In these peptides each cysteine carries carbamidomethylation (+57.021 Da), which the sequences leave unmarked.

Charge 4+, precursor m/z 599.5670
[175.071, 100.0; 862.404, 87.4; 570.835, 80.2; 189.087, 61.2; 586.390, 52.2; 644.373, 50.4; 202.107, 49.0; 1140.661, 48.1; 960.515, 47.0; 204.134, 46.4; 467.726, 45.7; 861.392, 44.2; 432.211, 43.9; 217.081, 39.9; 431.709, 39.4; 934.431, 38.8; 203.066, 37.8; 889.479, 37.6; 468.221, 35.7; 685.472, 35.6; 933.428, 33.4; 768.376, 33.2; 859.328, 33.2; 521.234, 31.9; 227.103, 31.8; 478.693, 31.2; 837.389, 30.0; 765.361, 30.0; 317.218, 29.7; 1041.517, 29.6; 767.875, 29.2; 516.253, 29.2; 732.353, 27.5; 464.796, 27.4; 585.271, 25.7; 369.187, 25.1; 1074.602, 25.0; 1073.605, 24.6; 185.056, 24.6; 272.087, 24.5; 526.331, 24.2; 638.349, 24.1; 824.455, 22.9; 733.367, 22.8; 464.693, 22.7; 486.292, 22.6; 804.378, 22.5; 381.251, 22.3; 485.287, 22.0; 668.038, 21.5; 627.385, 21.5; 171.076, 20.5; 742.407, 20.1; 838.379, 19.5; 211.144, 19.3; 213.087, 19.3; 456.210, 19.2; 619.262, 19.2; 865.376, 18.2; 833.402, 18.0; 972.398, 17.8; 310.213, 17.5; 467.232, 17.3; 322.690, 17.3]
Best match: DSSSQATNHLTIPDDKVGLVIGK (0.90)
Modifications: none; Elemental formula: C102H171N29O37; Mass error: -0.1 ppm; Species: Ectocarpus siliculosus; Measured neutral mass: 2394.239 Da; Stretches of unproven order: D1-S2, S3-H9, P13-D14, D15-V17, G18-V20, G22-K23
Peak labels: 175.07 is a2 | 185.06 is b2-H2O | 203.07 is b2 | 204.13 is y2 | 272.09 is b3-H2O | 317.22 is y3 | 456.21 is internal PDDK | 464.69 is b9²⁺ | 464.80 is y9²⁺ | 521.23 is b10²⁺ | 570.84 is y11²⁺ | 586.39 is y6 | 627.39 is y12²⁺ | 1140.66 is y11

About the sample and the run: In terms of species, the sample is from Ectocarpus siliculosus. The sample: strain: Ec32; material: histones from isolated nuclei; extract: acid-extracted histones, SDS-PAGE gel band, protease digest. For digestion, trypsin was used. Fragmentation: HCD; instrument: Q Exactive HF-X.